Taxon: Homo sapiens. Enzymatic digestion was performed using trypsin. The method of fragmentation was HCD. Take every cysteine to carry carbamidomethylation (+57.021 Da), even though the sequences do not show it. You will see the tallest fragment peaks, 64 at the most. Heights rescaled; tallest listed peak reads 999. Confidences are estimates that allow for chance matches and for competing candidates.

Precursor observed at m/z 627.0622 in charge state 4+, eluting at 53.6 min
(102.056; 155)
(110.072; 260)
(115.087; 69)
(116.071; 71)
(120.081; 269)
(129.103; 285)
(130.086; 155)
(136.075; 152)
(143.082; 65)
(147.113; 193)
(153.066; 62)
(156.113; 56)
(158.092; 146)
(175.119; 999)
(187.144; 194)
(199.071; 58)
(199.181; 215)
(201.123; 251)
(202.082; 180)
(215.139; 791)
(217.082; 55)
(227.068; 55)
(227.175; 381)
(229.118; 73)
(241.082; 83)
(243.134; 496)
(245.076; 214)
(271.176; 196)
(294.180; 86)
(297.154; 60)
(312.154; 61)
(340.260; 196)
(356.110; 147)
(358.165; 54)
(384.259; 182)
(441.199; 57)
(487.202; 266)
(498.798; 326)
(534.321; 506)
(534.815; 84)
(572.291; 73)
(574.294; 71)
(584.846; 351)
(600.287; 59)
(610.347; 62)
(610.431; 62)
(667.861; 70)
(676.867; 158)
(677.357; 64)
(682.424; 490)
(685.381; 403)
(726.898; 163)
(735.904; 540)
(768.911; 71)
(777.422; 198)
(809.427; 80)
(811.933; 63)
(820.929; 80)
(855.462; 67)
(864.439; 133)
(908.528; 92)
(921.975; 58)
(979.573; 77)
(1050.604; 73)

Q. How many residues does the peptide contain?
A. A total of 23 residues.

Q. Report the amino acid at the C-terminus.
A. That is arginine (R).

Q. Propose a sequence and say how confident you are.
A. LEEDINSSM[Oxidation]TNSTAASRPPVTLR
How sure: confident
Other contenders: nothing close

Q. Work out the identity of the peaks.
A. Imm-E 102.056 | internal AA-CO 115.087 | internal AA 143.082 | y(1)-NH3 158.092 | y(1) 175.119 | internal VT 201.123 | internal NS 202.082 | a(2) 215.139 | internal ED-CO 217.082 | internal ED-H2O 227.068 | internal DI 229.118 | b(2) 243.134 | internal ED 245.076 | y(2)-NH3 271.176 | internal PPV 294.180 | b(4) 487.202 | y(9)^2+ 498.798 | y(10)^2+ 534.321 | a(5) 572.291 | y(11)^2+ 584.846 | b(5) 600.287 | y(13)-NH3^2+ 676.867 | y(6) 682.424 | y(13)^2+ 685.381 | y(14)-H2O^2+ 726.898 | y(14)^2+ 735.904 | y(15)-CH4SO^2+ 777.422 | y(15)^2+ 809.427 | y(8)-NH3 908.528 | y(9)-NH3 979.573 | y(10)-NH3 1050.604

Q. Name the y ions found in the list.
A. y1, y6, y9, y10, y11, y13, y14 and y15.

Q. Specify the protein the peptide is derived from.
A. Poly(rC)-binding protein 1 (PCBP1, Q15365), residues 79 to 101.

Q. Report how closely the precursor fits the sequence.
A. The deviation from the calculated m/z of 627.0617 is +0.8 ppm.

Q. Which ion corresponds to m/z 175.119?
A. That peak, m/z 175.119, is y(1): the last residue (R), charge 1+.